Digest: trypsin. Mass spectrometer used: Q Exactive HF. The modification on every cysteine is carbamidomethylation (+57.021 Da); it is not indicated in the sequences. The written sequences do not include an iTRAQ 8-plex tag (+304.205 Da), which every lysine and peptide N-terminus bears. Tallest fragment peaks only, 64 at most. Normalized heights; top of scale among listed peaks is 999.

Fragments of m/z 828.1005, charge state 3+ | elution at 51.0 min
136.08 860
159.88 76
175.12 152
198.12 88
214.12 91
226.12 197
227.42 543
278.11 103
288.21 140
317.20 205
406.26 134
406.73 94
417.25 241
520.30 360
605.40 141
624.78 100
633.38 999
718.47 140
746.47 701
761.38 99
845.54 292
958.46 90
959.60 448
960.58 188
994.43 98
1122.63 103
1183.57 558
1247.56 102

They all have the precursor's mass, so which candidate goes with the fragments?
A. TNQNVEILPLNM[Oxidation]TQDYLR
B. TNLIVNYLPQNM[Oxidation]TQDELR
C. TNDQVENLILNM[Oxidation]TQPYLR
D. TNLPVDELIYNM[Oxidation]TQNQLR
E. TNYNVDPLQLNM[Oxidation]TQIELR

B; TNLIVNYLPQNM[Oxidation]TQDELR.

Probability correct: 0.99
Peak annotations:
136.08: imm(Y)
175.12: y1
198.12: int(PQ-CO)
214.12: int(VN)
226.12: int(PQ)
278.11: int(NY)
288.21: y2
406.26: b1
417.25: y3
520.30: b2
605.40: a3
633.38: b3
718.47: a4
746.47: b4
761.38: y6
845.54: b5
959.60: b6
1122.63: b7
1183.57: y10-CH4SO
1247.56: y10